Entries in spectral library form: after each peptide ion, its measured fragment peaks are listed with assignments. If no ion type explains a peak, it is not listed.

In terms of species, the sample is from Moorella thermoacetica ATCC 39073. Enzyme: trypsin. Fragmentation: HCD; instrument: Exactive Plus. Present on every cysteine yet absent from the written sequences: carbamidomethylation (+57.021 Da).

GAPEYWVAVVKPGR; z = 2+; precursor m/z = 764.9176
127.087; 4 (int. PG-CO) | 129.066; 5 (b2) | 136.076; 26 (immonium Y) | 141.102; 4 (int. AP-CO) |
143.118; 6 (int. VA-CO) | 155.082; 4 (int. PG) | 158.093; 3 (y1-NH3) | 159.091; 22 (immonium W) |
169.097; 4 (int. AP) | 171.112; 4 (int. VA) | 175.119; 29 (y1) | 199.107; 17 (int. PE-CO) |
226.118; 11 (b3) | 227.102; 64 (int. PE) | 232.140; 4 (y2) | 270.183; 3 (int. VAV) |
312.166; 5 (y3-NH3) | 322.155; 4 (int. YW-CO) | 327.167; 3 (a4) | 329.193; 51 (y3) |
350.149; 8 (int. YW) | 355.161; 13 (b4) | 390.165; 44 (int. PEY) | 413.271; 3 (y8^2+) |
457.288; 30 (y4) | 490.230; 11 (a5) | 506.309; 5 (y9^2+) | 518.224; 14 (b5) |
556.356; 39 (y5) | 576.244; 18 (int. PEYW) | 587.839; 13 (y10^2+) | 655.424; 37 (y6) |
675.309; 14 (int. PEYWV) | 700.888; 45 (y12^2+) | 704.299; 13 (b6) | 726.461; 100 (y7) |
746.351; 11 (int. PEYWVA) | 775.378; 5 (a7) | 803.372; 8 (b7) | 825.530; 73 (y8) |
874.409; 5 (b8) | 973.478; 5 (b9) | 1011.611; 65 (y9) | 1174.674; 25 (y10) |
1303.718; 7 (y11)
Match confidence: 99%